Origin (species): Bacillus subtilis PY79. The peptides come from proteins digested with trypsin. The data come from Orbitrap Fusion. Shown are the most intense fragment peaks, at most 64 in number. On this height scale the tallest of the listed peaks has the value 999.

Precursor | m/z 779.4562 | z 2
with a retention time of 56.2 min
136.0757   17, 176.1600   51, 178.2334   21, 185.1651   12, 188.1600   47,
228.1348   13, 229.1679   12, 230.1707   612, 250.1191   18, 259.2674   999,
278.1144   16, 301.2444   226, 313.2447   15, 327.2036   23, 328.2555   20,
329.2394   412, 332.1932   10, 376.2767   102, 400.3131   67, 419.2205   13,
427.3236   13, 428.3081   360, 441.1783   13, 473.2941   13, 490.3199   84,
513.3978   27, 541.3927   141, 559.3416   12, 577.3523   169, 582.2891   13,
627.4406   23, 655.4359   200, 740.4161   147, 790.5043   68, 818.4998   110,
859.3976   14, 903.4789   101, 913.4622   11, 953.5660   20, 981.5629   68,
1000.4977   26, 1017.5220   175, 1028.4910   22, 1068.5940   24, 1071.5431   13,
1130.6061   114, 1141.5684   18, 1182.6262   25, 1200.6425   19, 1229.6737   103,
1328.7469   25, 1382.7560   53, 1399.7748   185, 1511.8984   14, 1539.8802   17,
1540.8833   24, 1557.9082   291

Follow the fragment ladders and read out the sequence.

Taking the precursor at m/z 779.4562 with its charge of 2+, we get a neutral mass of 1556.898 Da.

Series: y; read from: C-terminus; start: water plus a proton (19.018):
y1 376.2767: +357.2589 = K(+229.16)
y2 490.3199: +114.0432 = N
y3 577.3523: +87.0324 = S
y4 740.4161: +163.0638 = Y
y5 903.4789: +163.0628 = Y
y6 1017.5220: +114.0431 = N
y7 1130.6061: +113.0841 = L/I
y8 1229.6737: +99.0676 = V
Last y -> MH+ (whole peptide): 328.23 = V with the terminal +229.16

b ladder, read from the N-terminal end, beginning with a proton (1.007):
b1 329.2394: +328.2321 = V with the terminal +229.16
b2 428.3081: +99.0687 = V
b3 541.3927: +113.0846 = L/I
b4 655.4359: +114.0432 = N
b5 818.4998: +163.0639 = Y
b6 981.5629: +163.0631 = Y
b7 1068.5940: +87.0311 = S
Going from the last b ion to the whole peptide (MH+ minus water): 471.30 = a gap consistent with K(+229.16) + N

The spectrum is assigned to (tmt)-VVINYYSNK(tmt), calculated mass 1556.897 Da. Note that the steps do not separate L from I.

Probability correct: 99%
Marked peaks: 376.2767 -> y1 | 490.3199 -> y2 | 577.3523 -> y3 | 740.4161 -> y4 | 903.4789 -> y5 | 1017.5220 -> y6 | 1130.6061 -> y7 | 1229.6737 -> y8 | 329.2394 -> b1 | 428.3081 -> b2 | 541.3927 -> b3 | 655.4359 -> b4 | 818.4998 -> b5 | 981.5629 -> b6 | 1068.5940 -> b7 | 473.2941 -> y2-NH3 | 559.3416 -> y3-H2O | 1000.4977 -> y6-NH3 | 301.2444 -> a1 | 400.3131 -> a2 | 513.3978 -> a3 | 627.4406 -> a4 | 790.5043 -> a5 | 953.5660 -> a6 | 1557.9082 -> prec | 228.1348 -> internal IN | 250.1191 -> internal NY-CO | 278.1144 -> internal NY | 327.2036 -> internal VIN | 441.1783 -> internal NYY | 136.0757 -> immonium Y | 230.1707 -> whole tag